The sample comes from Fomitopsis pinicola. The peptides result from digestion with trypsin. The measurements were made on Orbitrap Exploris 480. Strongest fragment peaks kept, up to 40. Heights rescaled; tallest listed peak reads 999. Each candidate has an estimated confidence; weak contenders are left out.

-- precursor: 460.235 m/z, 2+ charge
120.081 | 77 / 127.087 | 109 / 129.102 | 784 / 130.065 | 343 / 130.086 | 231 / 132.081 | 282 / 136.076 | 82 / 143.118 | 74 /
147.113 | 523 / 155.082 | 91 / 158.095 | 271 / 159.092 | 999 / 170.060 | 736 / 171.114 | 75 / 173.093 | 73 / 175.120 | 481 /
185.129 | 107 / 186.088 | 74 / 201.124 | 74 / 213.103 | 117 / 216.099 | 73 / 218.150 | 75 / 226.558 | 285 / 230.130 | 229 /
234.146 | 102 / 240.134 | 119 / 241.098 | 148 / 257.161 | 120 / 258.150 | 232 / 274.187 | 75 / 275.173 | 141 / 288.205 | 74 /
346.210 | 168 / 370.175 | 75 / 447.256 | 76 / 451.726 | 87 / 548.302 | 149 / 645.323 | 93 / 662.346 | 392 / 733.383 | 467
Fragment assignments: 147.113 -> y1, 275.173 -> y2, 346.210 -> y3, 447.256 -> y4, 548.302 -> y5, 662.346 -> y6, 733.383 -> y7, 129.102 -> y1-H2O, 130.086 -> y1-NH3, 257.161 -> y2-H2O, 645.323 -> y6-NH3, 230.130 -> a2, 451.726 -> parent-NH3++, 155.082 -> int TA-H2O, 173.093 -> int TA, 186.088 -> int AN, 216.099 -> int NT, 159.092 -> W immonium
Shortlist:
1) WANTTAQK (0.99)
Modifications: none
Formula: C40H62N12O13
Theoretical neutral mass: 918.4559 Da
Backbone bonds with an ion: 7 of 7
Measured neutral mass: 918.455 Da
Order taken from the database: none